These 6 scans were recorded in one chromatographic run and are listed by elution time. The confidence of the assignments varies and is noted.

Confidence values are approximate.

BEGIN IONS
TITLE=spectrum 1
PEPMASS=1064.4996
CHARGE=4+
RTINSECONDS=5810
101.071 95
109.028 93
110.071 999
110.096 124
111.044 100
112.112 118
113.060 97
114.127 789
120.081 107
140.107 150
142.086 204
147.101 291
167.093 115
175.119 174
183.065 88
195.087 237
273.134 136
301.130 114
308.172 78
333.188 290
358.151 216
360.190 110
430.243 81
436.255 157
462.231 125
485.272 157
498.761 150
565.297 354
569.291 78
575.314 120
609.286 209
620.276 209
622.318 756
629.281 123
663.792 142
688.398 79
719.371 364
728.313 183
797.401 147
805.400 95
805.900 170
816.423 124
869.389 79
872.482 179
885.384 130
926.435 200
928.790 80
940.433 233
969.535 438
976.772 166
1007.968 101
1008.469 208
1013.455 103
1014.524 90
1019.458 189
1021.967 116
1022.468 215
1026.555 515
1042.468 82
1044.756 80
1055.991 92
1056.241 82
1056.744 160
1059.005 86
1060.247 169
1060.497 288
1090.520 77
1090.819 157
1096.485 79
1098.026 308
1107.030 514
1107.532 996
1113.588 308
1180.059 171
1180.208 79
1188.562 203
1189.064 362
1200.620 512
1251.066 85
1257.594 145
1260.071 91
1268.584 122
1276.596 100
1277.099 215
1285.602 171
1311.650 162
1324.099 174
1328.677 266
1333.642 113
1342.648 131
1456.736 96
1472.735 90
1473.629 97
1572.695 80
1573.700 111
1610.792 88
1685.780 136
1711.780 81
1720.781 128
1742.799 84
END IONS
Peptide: (tmtpro)-MEGPPPT(ph)YSEVIGHYP(ox)GSSFQHQQSSGPPSLLEGTR
Assignment confidence: likely, 80%
Lower-ranked matches: (tmtpro)-MEGPPPT(ph)YSEVIGHYPGSSFQH(ox)QQSSGPPSLLEGTR [unlikely, 15%]
The doubt is over which residue is modified.
Organism: Homo sapiens
Explained peaks under the best match: 175.119 is y1; 333.188 is y3; 462.231 is y4; 575.314 is y5; 688.398 is y6; 872.482 is y8; 969.535 is y9; 485.272 is y9^2+; 1026.555 is y10; 1113.588 is y11; 1200.620 is y12; 1328.677 is y13; 1456.736 is y14; 797.401 is y15^2+; 1107.030 is y21^2+; 1188.562 is y22^2+; 1285.602 is y24^2+; 436.255 is b1; 565.297 is b2; 622.318 is b3; 719.371 is b4; 816.423 is b5; 1473.629 is b10; 1572.695 is b11; 1685.780 is b12; 1742.799 is b13; 940.433 is b14^2+; 1021.967 is b15^2+; 1311.650 is y13-NH3; 1098.026 is y21-H2O^2+; 1180.059 is y22-NH3^2+; 1276.596 is y24-H2O^2+; 1277.099 is y24-NH3^2+; 1333.642 is y25-NH3^2+; 1711.780 is y31-NH3^2+; 1060.247 is parent-NH3^4+; 167.093 is GH-CO internal; 195.087 is GH internal; 273.134 is HY-CO internal; 301.130 is HY internal; 308.172 is IGH internal; 358.151 is GHY internal; 101.071 is Q immonium; 110.071 is H immonium; 120.081 is F immonium; 1022.468 is b15^2+ iso1; 1060.497 is parent-NH3^4+ iso1; 1107.532 is y21^2+ iso1; 1189.064 is y22^2+ iso1; 1573.700 is b11 iso1

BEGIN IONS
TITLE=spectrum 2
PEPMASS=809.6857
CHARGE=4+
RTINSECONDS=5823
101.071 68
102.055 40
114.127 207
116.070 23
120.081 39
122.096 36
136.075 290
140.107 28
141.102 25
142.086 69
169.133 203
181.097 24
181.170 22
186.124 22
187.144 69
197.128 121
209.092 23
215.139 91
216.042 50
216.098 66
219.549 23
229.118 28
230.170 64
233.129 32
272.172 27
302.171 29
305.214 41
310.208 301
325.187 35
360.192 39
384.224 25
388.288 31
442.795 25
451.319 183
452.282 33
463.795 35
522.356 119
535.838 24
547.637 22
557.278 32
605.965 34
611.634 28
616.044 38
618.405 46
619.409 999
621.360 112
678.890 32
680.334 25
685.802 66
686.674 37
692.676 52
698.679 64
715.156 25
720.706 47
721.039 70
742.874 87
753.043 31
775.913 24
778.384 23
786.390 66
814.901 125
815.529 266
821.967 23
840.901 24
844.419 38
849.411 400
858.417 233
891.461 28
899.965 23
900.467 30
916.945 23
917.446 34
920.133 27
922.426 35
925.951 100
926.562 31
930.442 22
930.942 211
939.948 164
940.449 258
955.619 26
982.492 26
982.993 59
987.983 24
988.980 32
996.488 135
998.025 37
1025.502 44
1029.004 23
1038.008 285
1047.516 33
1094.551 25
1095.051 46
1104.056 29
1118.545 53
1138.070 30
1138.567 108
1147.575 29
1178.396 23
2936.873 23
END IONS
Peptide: (tmtpro)-FK(tmtpro)ANGDY(ph)SGSYLTLSQPVPAK(tmtpro)
Assignment confidence: confident, 99%
Calculated mass: 3234.7148 Da; Bonds covered: 14 of 20; Organism: Homo sapiens
Explained peaks: 451.319 is y1; 522.356 is y2; 619.409 is y3; 310.208 is y3^2+; 815.529 is y5; 452.282 is b1; 442.795 is b2^2+; 955.619 is b3; 621.360 is b6^2+; 742.874 is b7^2+; 786.390 is b8^2+; 814.901 is b9^2+; 858.417 is b10^2+; 939.948 is b11^2+; 996.488 is b12^2+; 926.562 is y6-NH3; 849.411 is b10-H2O^2+; 930.942 is b11-H2O^2+; 987.983 is b12-NH3^2+; 1038.008 is b13-H2O^2+; 1094.551 is b14-H2O^2+; 1095.051 is b14-NH3^2+; 1138.070 is b15-H2O^2+; 1138.567 is b15-NH3^2+; 169.133 is PV-CO internal; 187.144 is LT-CO internal; 197.128 is PV internal; 215.139 is LT internal; 216.098 is SQ internal; 302.171 is TLS internal; 325.187 is QPV internal; 101.071 is Q immonium; 120.081 is F immonium; 136.075 is Y immonium; 216.042 is Y(ph) immonium; 305.214 is whole tag; 940.449 is b11^2+ iso1

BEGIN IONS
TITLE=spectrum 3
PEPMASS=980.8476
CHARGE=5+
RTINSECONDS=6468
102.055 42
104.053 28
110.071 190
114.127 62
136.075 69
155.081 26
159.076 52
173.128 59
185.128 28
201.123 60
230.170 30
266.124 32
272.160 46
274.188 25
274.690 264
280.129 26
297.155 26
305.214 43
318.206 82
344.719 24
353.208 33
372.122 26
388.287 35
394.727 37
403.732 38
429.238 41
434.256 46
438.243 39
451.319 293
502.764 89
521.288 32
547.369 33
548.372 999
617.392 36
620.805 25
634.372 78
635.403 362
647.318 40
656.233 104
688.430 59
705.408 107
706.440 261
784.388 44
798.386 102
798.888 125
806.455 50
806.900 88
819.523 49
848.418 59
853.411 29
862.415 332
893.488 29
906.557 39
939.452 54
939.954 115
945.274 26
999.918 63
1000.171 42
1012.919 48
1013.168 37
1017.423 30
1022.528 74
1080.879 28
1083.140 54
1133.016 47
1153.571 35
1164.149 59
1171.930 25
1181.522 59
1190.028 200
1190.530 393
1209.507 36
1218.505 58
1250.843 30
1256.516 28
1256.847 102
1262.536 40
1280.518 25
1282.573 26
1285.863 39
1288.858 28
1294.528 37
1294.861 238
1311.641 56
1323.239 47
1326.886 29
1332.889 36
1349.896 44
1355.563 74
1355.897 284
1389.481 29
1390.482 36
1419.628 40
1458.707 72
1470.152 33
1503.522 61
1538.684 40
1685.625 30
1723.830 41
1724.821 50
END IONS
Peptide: (tmtpro)-ESLATSEMSAFHQPGPC(cam)EDPSC(cam)LTHGDYY(ph)DNLSLASPK(tmtpro)
Assignment confidence: possible, 45%
Lower-ranked matches: (tmtpro)-ESLATSEMSAFHQPGPC(cam)EDPSC(cam)LTHGDY(ph)YDNLSLASPK(tmtpro) [possible, 40%]; (tmtpro)-ESLATSEMSAFHQPGPC(cam)EDPSC(cam)LT(ph)HGDYYDNLSLASPK(tmtpro) [unlikely, 10%]; (tmtpro)-ESLATSEMSAFHQPGPC(cam)EDPS(ph)C(cam)LTHGDYYDNLSLASPK(tmtpro) [unlikely, 5%]
The doubt is over which residue is modified.
Organism: Homo sapiens
Explained peaks under the best match: 451.319 is y1; 548.372 is y2; 274.690 is y2^2+; 635.403 is y3; 318.206 is y3^2+; 706.440 is y4; 819.523 is y5; 906.557 is y6; 434.256 is b1; 521.288 is b2; 634.372 is b3; 705.408 is b4; 806.455 is b5; 893.488 is b6; 1022.528 is b7; 1153.571 is b8; 1311.641 is b10; 1458.707 is b11; 798.386 is b12^2+; 1723.830 is b13; 862.415 is b13^2+; 939.452 is b15^2+; 1190.028 is b19^2+; 1256.516 is b30^3+; 1294.528 is b31^3+; 617.392 is y3-H2O; 688.430 is y4-H2O; 344.719 is y4-H2O^2+; 853.411 is b13-H2O^2+; 1181.522 is b19-NH3^2+; 155.081 is PG internal; 159.076 is SA internal; 173.128 is SL-CO internal; 185.128 is LA internal; 201.123 is SL internal; 266.124 is HQ internal; 272.160 is SLA internal; 656.233 is PGPC(cam)ED internal; 102.055 is E immonium; 104.053 is M immonium; 110.071 is H immonium; 136.075 is Y immonium; 305.214 is whole tag; 798.888 is b12^2+ iso1; 939.954 is b15^2+ iso1; 1190.530 is b19^2+ iso1; 1256.847 is b30^3+ iso1; 1724.821 is b13 iso1

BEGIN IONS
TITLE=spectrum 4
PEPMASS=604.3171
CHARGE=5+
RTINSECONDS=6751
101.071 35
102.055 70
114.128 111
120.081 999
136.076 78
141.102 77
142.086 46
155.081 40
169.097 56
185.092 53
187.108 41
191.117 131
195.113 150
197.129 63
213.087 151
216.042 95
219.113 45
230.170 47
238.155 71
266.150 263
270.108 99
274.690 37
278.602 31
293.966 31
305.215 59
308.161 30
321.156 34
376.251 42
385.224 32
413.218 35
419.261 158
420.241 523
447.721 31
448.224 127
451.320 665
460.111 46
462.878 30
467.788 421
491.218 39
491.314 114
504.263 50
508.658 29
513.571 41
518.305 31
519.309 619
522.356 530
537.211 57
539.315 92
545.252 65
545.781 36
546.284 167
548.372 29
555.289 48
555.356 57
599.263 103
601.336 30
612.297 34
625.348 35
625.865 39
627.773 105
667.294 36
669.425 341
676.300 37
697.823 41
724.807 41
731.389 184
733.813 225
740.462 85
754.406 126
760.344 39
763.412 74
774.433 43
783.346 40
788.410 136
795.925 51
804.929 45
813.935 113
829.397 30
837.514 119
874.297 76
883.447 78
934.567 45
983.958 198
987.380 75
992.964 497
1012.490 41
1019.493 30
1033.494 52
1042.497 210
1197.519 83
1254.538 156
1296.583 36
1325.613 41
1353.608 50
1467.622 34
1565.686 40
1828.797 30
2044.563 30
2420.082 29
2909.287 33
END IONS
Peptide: (tmtpro)-DVPDGPLLREETY(ph)DVPPAFAK(tmtpro)
Assignment confidence: confident, 98%
Calculated mass: 3016.5444 Da; Bonds covered: 13 of 20; Organism: Homo sapiens
Explained peaks: 451.320 is y1; 522.356 is y2; 669.425 is y3; 740.462 is y4; 837.514 is y5; 419.261 is y5^2+; 934.567 is y6; 467.788 is y6^2+; 420.241 is b1; 519.309 is b2; 731.389 is b4; 788.410 is b5; 763.412 is b11^2+; 813.935 is b12^2+; 992.964 is b14^2+; 1042.497 is b15^2+; 754.406 is b11-H2O^2+; 804.929 is b12-H2O^2+; 983.958 is b14-H2O^2+; 1033.494 is b15-H2O^2+; 491.314 is a2; 141.102 is PA-CO internal; 155.081 is GP internal; 169.097 is PA internal; 185.092 is PD-CO internal; 191.117 is AF-CO internal; 195.113 is PP internal; 197.129 is VP internal; 213.087 is PD internal; 219.113 is AF internal; 266.150 is PPA internal; 270.108 is PDG internal; 413.218 is PPAF internal; 460.111 is TY(ph)D internal; 102.055 is E immonium; 120.081 is F immonium; 136.076 is Y immonium; 216.042 is Y(ph) immonium; 305.215 is whole tag

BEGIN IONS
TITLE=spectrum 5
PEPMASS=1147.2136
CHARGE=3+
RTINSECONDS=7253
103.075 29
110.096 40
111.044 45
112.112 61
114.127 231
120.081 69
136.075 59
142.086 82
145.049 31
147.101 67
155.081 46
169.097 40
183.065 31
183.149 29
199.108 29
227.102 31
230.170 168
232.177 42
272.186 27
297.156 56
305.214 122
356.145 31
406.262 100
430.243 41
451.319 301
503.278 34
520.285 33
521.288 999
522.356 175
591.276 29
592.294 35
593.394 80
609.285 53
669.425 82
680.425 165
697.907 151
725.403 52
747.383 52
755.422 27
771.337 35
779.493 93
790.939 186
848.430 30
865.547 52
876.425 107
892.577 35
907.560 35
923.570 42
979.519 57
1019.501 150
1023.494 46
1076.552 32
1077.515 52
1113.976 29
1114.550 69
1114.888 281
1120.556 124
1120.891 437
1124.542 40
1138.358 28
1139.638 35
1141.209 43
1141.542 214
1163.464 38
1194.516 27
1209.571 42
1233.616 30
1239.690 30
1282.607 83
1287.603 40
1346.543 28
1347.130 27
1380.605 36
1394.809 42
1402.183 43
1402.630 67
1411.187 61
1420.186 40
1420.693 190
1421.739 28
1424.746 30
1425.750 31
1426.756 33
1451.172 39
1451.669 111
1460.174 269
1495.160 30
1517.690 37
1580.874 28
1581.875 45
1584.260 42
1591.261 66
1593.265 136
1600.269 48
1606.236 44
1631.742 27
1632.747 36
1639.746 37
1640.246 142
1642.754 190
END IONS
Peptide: (tmtpro)-TDPEEFTYDY(ph)VDADRVSC(cam)IVSAAK(tmtpro)
Assignment confidence: confident, 98%
Calculated mass: 3438.6188 Da; Bonds covered: 19 of 23; Organism: Homo sapiens
Explained peaks: 451.319 is y1; 522.356 is y2; 593.394 is y3; 680.425 is y4; 779.493 is y5; 892.577 is y6; 1139.638 is y8; 1394.809 is y10; 697.907 is y10^2+; 755.422 is y11^2+; 1580.874 is y12; 790.939 is y12^2+; 1019.501 is y15^2+; 1282.607 is y19^2+; 1347.130 is y20^2+; 1460.174 is y22^2+; 1517.690 is y23^2+; 406.262 is b1; 521.288 is b2; 747.383 is b4; 876.425 is b5; 1023.494 is b6; 1124.542 is b7; 1287.603 is b8; 1402.630 is b9; 1194.516 is b17^2+; 1380.605 is b20^2+; 1495.160 is b23^2+; 1451.172 is y22-H2O^2+; 1451.669 is y22-NH3^2+; 503.278 is b2-H2O; 848.430 is a5; 1114.550 is parent-H3PO4^3+; 1141.209 is parent-H2O^3+; 1141.542 is parent-NH3^3+; 199.108 is PE-CO internal; 227.102 is PE internal; 356.145 is PEE internal; 120.081 is F immonium; 136.075 is Y immonium; 305.214 is whole tag; 1581.875 is y12 iso1

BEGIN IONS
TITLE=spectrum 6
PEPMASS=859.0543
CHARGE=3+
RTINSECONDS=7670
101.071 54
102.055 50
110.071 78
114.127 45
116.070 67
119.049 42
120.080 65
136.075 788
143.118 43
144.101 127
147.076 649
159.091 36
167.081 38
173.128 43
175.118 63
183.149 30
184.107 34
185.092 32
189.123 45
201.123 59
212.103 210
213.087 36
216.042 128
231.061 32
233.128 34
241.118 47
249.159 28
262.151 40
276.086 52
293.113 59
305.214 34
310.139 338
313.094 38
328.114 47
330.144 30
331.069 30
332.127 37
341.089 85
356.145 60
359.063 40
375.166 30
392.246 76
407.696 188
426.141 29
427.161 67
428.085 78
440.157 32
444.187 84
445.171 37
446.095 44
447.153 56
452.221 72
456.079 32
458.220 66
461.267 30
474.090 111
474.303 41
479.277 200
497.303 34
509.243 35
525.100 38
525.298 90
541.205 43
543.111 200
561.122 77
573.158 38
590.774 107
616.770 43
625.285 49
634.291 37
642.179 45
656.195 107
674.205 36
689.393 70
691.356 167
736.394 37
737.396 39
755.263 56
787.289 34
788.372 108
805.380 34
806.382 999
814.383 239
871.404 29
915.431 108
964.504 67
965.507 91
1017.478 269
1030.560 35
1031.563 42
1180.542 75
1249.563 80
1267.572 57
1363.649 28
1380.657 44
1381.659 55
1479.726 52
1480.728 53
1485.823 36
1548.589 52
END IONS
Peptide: (tmtpro)-SSPDDPNYSLVDDY(ph)SLLYQ
Assignment confidence: probable, 85%
Lower-ranked matches: (tmtpro)-SSPDDPNYSLVDDYS(ph)LLYQ [unlikely, 10%]
The doubt is over which residue is modified.
Calculated mass: 2574.1376 Da; Bonds covered: 11 of 18; Organism: Homo sapiens
Explained peaks under the best match: 147.076 is y1; 310.139 is y2; 392.246 is b1; 479.277 is b2; 691.356 is b4; 806.382 is b5; 1017.478 is b7; 1180.542 is b8; 1267.572 is b9; 1380.657 is b10; 1479.726 is b11; 293.113 is y2-NH3; 461.267 is b2-H2O; 788.372 is b5-H2O; 1249.563 is b9-H2O; 167.081 is SP-H2O internal; 173.128 is SL-CO internal; 184.107 is PN-CO internal; 185.092 is SP internal; 201.123 is SL internal; 212.103 is PN internal; 213.087 is PD internal; 231.061 is DD internal; 328.114 is PDD internal; 331.069 is Y(ph)S internal; 359.063 is DY(ph) internal; 375.166 is PNY internal; 428.085 is DY(ph)S-H2O internal; 446.095 is DY(ph)S internal; 474.090 is DDY(ph) internal; 561.122 is DDY(ph)S internal; 573.158 is VDDY(ph) internal; 101.071 is Q immonium; 136.075 is Y immonium; 216.042 is Y(ph) immonium; 305.214 is whole tag; 1381.659 is b10 iso1; 1480.728 is b11 iso1

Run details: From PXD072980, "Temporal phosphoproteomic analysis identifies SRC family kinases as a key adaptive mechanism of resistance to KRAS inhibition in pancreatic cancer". Taxon: Homo sapiens. The sample: strain: Panc 04.03; material: pancreatic cancer cells. Proteins were cut into peptides with trypsin. Measured on Orbitrap Exploris 480 (HCD).